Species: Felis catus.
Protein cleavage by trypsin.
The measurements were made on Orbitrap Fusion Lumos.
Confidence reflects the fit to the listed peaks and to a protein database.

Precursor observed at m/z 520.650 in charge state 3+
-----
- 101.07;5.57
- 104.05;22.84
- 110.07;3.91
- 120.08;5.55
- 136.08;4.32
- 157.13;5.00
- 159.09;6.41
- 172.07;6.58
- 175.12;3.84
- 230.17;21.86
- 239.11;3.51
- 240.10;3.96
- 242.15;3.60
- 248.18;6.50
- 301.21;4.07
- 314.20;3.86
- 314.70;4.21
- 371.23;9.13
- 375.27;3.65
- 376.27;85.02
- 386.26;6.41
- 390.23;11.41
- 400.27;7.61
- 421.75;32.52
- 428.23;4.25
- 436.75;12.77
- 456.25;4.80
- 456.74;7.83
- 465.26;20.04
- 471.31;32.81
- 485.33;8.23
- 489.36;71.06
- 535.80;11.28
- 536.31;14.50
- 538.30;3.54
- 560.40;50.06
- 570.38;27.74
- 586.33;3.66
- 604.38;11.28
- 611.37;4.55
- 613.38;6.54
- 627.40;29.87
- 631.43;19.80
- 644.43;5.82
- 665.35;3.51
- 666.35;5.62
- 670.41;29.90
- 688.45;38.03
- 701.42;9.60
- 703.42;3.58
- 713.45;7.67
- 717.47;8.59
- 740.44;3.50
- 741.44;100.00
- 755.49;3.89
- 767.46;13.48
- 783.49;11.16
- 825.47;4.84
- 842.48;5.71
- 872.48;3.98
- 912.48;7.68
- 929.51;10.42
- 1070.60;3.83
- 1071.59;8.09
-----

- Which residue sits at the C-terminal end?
  K, lysine.

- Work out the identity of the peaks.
  376.27	y1 +K[TMT6plex]
489.36	y2 +L
560.40	y3 +A
471.31	b2 +[TMT6plex]-LQ
670.41	b4 +QA
741.44	b5 +A
713.45	a5
101.07	imm. Q
230.17	tag ion

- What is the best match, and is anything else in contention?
  [TMT6plex]-LQQAAC[Carbamidomethyl]VALK[TMT6plex] [firm]